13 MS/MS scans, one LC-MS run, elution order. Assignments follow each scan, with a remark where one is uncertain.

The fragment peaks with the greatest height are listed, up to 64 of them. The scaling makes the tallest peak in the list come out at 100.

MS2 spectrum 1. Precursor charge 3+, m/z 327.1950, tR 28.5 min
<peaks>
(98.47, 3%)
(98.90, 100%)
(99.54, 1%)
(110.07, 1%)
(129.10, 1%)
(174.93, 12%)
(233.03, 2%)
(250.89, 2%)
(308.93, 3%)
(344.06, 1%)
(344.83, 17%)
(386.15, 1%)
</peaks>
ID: none found

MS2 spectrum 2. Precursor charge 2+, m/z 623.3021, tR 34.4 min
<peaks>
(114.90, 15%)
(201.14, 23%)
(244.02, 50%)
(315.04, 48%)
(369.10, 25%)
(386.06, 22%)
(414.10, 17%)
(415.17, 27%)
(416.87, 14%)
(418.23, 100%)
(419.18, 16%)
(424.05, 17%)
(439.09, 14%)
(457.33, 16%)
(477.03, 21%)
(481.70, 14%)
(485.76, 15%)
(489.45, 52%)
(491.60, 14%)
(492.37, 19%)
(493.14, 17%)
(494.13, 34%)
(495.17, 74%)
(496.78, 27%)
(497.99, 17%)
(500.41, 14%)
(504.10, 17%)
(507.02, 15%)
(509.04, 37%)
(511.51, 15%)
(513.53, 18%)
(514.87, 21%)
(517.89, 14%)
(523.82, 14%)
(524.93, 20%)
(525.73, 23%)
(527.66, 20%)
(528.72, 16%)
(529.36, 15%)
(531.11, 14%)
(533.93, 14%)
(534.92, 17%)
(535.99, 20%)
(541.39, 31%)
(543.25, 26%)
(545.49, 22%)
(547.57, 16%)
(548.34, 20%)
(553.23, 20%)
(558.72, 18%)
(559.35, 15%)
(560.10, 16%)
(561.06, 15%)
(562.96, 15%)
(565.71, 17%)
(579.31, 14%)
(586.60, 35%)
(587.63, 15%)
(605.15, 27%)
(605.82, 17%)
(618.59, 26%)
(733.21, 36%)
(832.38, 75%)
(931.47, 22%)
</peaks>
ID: GGEAVVDEAPSSK
Match confidence: confident
Alternatives: none
Elemental formula: C51H84N14O22
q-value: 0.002
Peptide ends: one end was not made by the enzyme
Identified fragments: {"418.23": "y4", "832.38": "y8", "495.17": "b6-H2O", "489.45": "y5", "244.02": "b3", "315.04": "b4", "733.21": "y7", "931.47": "y9", "414.10": "b5", "419.18": "y4 13C", "114.90": "b2", "416.87": "y8²⁺"}

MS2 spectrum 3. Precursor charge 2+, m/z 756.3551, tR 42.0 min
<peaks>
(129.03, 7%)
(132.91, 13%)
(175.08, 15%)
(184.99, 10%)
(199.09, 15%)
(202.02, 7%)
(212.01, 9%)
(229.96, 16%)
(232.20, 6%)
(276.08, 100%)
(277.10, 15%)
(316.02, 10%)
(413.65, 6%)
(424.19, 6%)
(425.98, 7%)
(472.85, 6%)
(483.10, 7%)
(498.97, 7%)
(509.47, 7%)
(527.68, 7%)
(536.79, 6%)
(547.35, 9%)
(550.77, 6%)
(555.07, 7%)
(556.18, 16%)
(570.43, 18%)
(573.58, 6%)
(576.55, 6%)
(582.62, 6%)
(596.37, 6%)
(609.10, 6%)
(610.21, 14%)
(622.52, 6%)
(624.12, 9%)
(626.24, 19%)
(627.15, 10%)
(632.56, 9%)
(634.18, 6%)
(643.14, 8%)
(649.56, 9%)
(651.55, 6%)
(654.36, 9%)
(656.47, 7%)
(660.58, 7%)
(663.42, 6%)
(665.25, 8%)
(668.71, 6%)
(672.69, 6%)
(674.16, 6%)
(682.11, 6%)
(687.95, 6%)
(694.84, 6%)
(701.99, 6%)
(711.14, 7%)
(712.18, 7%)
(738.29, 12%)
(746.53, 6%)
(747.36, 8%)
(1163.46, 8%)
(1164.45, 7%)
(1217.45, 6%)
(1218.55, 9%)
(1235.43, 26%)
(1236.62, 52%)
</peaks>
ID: GNGGRGSGRGGGHGDGR with an M+1 precursor
Match confidence: unlikely
Alternatives: KFAASQETEENEK with an M+1 precursor - unlikely
Identified fragments (best match): {"626.24": "b8-NH3", "175.08": "y1", "627.15": "b8-NH3 13C", "212.01": "b3-NH3", "643.14": "b8", "712.18": "y8", "232.20": "y2", "424.19": "b5-H2O"}

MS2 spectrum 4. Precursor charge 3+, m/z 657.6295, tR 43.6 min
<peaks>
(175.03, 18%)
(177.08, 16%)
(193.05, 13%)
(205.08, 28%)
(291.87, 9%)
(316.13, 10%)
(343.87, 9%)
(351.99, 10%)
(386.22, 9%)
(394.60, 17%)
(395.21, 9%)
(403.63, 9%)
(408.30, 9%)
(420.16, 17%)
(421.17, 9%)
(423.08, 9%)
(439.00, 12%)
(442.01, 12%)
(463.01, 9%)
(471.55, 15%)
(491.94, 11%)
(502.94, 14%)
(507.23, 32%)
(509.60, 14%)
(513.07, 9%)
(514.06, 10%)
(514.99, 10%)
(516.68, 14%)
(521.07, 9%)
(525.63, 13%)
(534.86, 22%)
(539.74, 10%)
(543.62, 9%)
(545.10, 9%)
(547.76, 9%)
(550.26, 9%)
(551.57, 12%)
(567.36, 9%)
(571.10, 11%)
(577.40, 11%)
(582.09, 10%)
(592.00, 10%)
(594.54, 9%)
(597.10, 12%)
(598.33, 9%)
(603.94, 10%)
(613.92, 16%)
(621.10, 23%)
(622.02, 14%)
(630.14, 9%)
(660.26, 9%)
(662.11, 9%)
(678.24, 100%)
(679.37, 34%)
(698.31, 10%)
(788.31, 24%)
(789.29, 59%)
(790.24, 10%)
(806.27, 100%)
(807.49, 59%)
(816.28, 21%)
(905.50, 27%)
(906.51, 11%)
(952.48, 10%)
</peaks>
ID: FGFSGGGNNNNVQGNSSGTR
Match confidence: confident
Alternatives: none
Elemental formula: C79H119N29O31
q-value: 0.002
Peptide ends: one end was not made by the enzyme
Identified fragments: {"678.24": "y7", "806.27": "y8", "789.29": "y8-NH3", "679.37": "y7 13C", "507.23": "y5", "205.08": "b2", "905.50": "y9", "788.31": "y8-H2O", "621.10": "y6", "175.03": "y1", "420.16": "y4", "177.08": "a2", "906.51": "y9 13C", "790.24": "y8-NH3 13C", "316.13": "y3-NH3", "567.36": "y11²⁺", "660.26": "y7-H2O"}

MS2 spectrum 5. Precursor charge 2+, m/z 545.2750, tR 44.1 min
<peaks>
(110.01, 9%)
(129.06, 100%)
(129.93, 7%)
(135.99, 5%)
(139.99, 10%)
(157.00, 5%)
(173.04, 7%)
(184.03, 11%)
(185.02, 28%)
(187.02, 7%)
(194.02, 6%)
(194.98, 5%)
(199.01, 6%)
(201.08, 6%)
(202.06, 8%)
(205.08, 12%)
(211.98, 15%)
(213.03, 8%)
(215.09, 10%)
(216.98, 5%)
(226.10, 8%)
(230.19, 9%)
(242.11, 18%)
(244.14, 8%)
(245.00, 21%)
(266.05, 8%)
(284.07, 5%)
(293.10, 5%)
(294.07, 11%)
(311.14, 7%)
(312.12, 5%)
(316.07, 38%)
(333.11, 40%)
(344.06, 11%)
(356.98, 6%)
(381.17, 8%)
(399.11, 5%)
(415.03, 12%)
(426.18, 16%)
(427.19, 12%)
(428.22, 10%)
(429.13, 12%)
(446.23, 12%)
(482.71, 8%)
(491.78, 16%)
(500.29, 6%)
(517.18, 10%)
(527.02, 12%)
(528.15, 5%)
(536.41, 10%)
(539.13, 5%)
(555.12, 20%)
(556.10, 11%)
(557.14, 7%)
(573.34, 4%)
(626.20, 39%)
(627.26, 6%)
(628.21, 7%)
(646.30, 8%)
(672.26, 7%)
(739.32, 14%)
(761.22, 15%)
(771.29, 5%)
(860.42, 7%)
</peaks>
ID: QTVDEALKDA
Match confidence: confident
Alternatives: none
Elemental formula: C45H76N12O19
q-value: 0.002
Peptide ends: one end was not made by the enzyme
Identified fragments: {"333.11": "y3", "626.20": "b6-H2O", "316.07": "y3-NH3", "555.12": "b5-H2O", "426.18": "b4-H2O", "211.98": "b2-H2O", "761.22": "y7", "739.32": "b7-H2O", "429.13": "y4-NH3", "446.23": "y4", "205.08": "y2", "536.41": "precursor-H2O²⁺", "517.18": "y5", "230.19": "b2", "381.17": "y7²⁺", "202.06": "a2", "646.30": "y6", "311.14": "b3-H2O", "860.42": "y8", "628.21": "y6-H2O", "187.02": "y2-H2O", "500.29": "y5-NH3", "573.34": "b5"}

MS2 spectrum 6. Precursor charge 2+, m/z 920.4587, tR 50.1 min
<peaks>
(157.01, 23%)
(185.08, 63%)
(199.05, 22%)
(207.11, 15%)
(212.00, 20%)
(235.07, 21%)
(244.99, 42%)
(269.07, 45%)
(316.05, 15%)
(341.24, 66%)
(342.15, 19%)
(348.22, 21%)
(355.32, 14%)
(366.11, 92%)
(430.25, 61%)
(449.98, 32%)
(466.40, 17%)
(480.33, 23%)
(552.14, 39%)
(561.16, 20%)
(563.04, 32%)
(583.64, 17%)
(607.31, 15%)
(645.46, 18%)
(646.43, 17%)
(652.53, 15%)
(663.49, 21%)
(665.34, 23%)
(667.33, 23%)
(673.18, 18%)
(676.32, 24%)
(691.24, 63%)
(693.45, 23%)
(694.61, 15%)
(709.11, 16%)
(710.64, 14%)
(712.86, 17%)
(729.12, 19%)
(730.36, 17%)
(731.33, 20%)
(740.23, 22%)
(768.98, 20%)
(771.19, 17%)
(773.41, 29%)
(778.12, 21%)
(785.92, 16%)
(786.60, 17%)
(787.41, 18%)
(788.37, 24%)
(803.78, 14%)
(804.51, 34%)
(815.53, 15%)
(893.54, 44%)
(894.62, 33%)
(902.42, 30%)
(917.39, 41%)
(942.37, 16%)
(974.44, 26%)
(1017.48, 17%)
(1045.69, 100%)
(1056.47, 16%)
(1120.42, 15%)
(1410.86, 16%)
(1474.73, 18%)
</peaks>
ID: ILQPHSQIGAPM(+15.99)ANPSY
Match confidence: confident
Alternatives: none
Elemental formula: C81H126N22O25S
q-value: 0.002
Peptide ends: one end was not made by the enzyme
Identified fragments: {"1045.69": "b10", "366.11": "y3", "269.07": "y2", "917.39": "b8", "804.51": "b7", "974.44": "b9", "676.32": "b6", "480.33": "y4", "199.05": "a2", "561.16": "a5", "1474.73": "b14", "787.41": "b7-NH3", "645.46": "b12²⁺", "786.60": "b15²⁺ or b7-H2O", "355.32": "b3"}

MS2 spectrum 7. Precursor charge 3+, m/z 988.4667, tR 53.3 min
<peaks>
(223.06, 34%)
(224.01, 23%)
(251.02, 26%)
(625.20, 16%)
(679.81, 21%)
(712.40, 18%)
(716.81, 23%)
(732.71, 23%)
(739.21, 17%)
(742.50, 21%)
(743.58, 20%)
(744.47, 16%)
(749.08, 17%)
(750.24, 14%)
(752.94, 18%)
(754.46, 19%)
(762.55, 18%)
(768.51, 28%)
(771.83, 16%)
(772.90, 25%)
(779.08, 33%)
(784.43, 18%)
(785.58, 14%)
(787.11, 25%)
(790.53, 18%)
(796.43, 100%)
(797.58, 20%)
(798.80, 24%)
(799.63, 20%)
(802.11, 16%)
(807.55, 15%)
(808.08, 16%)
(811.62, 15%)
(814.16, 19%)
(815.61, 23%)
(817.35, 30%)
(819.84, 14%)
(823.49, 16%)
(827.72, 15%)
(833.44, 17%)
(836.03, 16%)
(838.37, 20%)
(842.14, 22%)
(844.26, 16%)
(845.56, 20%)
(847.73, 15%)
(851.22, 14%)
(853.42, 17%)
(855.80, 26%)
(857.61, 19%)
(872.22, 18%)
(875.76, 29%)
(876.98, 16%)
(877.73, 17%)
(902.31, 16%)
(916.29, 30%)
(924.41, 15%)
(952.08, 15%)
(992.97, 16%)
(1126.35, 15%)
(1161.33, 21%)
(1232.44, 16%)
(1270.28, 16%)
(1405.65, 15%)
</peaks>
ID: unassigned

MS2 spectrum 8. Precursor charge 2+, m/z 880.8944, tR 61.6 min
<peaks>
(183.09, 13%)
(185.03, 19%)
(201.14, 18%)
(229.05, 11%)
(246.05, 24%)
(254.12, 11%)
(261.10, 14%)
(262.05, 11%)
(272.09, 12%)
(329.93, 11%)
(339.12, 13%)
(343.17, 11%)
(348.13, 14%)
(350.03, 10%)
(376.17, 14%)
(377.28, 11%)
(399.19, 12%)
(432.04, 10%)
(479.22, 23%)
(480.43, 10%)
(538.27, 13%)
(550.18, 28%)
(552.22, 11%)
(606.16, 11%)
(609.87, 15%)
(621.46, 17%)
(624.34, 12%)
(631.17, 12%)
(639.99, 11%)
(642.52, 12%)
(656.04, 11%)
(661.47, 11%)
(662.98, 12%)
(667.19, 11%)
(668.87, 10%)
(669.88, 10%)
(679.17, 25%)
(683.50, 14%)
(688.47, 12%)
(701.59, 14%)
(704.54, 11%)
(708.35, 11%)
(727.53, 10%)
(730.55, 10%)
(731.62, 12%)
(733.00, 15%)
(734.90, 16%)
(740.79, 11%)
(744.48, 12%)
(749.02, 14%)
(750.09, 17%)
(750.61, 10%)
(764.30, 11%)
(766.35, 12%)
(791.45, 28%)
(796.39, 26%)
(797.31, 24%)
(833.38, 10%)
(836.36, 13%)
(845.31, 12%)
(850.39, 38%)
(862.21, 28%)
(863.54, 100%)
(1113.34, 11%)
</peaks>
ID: MNADTDYSIAEAAFNK
Match confidence: confident
Alternatives: none
Elemental formula: C75H113N19O28S
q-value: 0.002
Peptide ends: one end was not made by the enzyme
Identified fragments: {"863.54": "y8", "550.18": "y5", "679.17": "y6", "246.05": "b2", "479.22": "y4", "261.10": "y2", "631.17": "b6-NH3", "229.05": "b2-NH3", "1113.34": "y10", "432.04": "b4"}

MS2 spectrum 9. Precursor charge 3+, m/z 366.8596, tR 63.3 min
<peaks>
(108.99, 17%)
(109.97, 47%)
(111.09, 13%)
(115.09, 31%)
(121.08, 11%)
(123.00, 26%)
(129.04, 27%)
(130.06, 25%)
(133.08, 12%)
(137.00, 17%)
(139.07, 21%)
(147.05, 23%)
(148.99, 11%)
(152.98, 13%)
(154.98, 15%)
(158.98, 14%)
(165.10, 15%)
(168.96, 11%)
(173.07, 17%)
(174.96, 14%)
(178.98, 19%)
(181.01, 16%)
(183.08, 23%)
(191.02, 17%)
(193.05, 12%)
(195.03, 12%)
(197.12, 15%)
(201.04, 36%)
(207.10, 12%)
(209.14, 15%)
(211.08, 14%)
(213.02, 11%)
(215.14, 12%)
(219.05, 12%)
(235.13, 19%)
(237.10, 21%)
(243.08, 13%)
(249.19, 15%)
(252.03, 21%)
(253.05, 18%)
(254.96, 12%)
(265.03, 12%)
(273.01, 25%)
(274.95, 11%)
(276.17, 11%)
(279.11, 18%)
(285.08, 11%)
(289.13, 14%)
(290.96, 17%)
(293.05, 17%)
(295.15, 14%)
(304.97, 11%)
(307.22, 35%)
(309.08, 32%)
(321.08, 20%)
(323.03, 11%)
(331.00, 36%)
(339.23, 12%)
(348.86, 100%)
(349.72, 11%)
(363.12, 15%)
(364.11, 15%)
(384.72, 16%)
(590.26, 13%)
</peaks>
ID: DVDAPKAEPR with an M+1 precursor
Match confidence: likely
Alternatives: AAEVHNLSEK with an M+1 precursor - unlikely
Identified fragments (best match): {"348.86": "y6²⁺ or b7²⁺", "201.04": "y5³⁺ or y3²⁺", "384.72": "y7²⁺", "215.14": "b2"}

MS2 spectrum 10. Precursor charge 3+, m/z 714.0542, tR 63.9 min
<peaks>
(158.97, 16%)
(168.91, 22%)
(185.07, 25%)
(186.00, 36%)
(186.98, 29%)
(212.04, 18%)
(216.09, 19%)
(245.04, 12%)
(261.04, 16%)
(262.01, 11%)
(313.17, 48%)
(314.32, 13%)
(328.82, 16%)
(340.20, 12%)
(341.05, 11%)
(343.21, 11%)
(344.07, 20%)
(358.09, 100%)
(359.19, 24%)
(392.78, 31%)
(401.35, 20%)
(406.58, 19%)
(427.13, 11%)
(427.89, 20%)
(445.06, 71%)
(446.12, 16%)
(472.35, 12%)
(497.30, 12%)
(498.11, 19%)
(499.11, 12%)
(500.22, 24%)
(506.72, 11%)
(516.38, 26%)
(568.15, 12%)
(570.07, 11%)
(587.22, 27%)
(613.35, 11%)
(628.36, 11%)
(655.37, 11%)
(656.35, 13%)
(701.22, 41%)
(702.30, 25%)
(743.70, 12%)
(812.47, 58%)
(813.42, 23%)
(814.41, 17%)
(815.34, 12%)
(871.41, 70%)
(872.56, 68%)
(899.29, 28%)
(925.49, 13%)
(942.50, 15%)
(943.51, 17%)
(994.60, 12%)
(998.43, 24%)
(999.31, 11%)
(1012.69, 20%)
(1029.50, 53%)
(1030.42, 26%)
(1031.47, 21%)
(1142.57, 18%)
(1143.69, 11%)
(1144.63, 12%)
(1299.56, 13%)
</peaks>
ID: GQ(+0.98)PSKPFVGVLSAGINAASPNK
Match confidence: possible
Alternatives: none
Identified fragments: {"358.09": "y3", "445.06": "y4", "871.41": "y9", "812.47": "y17-H2O²⁺ or b17²⁺", "1029.50": "y11", "701.22": "y7", "186.00": "b4²⁺", "899.29": "b9", "587.22": "y6", "1030.42": "y11 13C", "998.43": "b10", "359.19": "y3 13C", "168.91": "b2-H2O", "1142.57": "y12", "158.97": "a2", "446.12": "y4 13C", "261.04": "y2", "942.50": "y10", "1143.69": "y12 13C", "999.31": "b10 13C", "427.13": "y4-H2O"}

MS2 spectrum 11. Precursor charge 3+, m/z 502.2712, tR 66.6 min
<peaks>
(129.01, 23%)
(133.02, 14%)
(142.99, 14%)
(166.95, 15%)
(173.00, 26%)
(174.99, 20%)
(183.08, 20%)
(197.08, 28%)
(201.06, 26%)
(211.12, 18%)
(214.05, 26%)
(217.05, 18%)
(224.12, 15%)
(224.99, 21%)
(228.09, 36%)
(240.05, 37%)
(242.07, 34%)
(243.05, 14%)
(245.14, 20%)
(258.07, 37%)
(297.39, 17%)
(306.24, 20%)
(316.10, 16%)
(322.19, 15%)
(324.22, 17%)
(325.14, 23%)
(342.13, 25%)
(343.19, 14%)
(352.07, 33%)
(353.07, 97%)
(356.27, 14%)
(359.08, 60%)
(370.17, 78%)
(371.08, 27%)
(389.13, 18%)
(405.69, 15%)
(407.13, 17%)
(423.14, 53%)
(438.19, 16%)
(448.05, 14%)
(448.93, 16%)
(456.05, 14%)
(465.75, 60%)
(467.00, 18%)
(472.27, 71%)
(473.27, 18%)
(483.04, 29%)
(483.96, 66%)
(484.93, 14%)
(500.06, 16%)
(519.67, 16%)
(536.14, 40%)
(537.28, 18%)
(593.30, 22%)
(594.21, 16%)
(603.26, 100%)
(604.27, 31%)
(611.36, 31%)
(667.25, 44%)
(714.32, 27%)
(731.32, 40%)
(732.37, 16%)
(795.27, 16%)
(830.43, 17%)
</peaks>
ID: QLQLQVQMLTM(+15.99)R
Match confidence: confident
Alternatives: none
Elemental formula: C63H113N19O19S2
Identified fragments: {"353.07": "b3-NH3", "370.17": "b3", "423.14": "y3", "667.25": "y5", "536.14": "y4", "242.07": "b2", "611.36": "b5", "371.08": "b3 13C", "214.05": "a2", "342.13": "a3", "593.30": "b5-H2O", "174.99": "y1", "537.28": "y4 13C", "795.27": "y6", "322.19": "y2", "224.12": "b2-H2O"}

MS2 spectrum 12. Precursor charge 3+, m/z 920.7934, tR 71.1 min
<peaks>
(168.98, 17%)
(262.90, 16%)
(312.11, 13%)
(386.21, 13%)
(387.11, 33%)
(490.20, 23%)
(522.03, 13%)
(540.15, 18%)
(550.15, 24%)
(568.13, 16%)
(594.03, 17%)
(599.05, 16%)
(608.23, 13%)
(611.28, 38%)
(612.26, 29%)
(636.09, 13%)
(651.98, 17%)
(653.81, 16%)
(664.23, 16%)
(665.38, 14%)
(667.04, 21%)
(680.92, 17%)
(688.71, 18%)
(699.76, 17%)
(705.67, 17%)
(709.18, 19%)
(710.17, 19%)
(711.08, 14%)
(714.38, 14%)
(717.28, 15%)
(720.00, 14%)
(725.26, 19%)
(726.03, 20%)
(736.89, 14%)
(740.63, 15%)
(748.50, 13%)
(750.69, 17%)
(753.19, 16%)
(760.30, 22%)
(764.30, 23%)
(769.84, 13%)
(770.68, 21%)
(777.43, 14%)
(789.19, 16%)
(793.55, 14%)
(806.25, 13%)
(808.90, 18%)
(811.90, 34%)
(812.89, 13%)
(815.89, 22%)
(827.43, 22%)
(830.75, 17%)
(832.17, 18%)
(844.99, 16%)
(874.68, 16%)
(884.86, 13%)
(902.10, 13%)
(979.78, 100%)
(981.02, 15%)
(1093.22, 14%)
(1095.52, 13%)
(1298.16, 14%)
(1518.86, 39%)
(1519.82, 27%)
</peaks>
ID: EM(+15.99)QYMIAVMQPVDIDPATVPKPNR with an M+1 precursor
Match confidence: probable
Alternatives: none
Elemental formula: C120H195N31O37S3
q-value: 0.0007
Identified fragments: {"979.78": "y9", "1518.86": "y14", "611.28": "y5", "387.11": "b3-H2O", "1519.82": "y14 13C", "550.15": "b4-H2O", "760.30": "y14²⁺", "710.17": "y6 or b12-H2O²⁺", "540.15": "a4", "568.13": "b4", "793.55": "y7-H2O", "1095.52": "b9-H2O", "386.21": "y3"}

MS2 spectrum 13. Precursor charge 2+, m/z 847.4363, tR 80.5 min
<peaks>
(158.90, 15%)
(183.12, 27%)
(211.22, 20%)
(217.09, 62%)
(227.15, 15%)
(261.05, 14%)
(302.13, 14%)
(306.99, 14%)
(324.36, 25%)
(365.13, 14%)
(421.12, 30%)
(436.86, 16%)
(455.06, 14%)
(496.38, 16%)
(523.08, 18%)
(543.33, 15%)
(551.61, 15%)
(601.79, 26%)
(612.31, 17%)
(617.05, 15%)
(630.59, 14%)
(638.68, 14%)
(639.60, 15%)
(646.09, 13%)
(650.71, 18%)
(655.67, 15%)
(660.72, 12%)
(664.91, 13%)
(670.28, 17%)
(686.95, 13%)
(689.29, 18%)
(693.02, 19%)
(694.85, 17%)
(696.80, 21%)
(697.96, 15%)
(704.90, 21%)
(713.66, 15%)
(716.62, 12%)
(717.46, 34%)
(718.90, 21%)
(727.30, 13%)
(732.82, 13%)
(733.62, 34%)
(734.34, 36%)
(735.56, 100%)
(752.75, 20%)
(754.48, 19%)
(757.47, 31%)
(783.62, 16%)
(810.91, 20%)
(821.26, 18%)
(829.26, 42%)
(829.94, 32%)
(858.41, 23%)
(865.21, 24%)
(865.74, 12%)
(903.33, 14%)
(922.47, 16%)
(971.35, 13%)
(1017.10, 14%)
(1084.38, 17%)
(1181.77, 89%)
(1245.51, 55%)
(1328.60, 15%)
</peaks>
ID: FGPFPLLTSPVEM(+15.99)SR
Match confidence: likely
Alternatives: none
Identified fragments: {"1245.51": "y11", "734.34": "y6", "421.12": "a4", "696.80": "y12²⁺", "754.48": "b7-H2O", "821.26": "y7", "922.47": "y8", "302.13": "b3"}

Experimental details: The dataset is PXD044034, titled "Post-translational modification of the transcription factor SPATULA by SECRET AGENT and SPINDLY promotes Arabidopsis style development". In terms of species, the sample is from Arabidopsis thaliana. Sample conditions: material: inflorescence. Protein cleavage by trypsin. The fragmentation method was HCD, and the measurements were made on Orbitrap Fusion. Expect fragment mass errors of up to 0.5 m/z.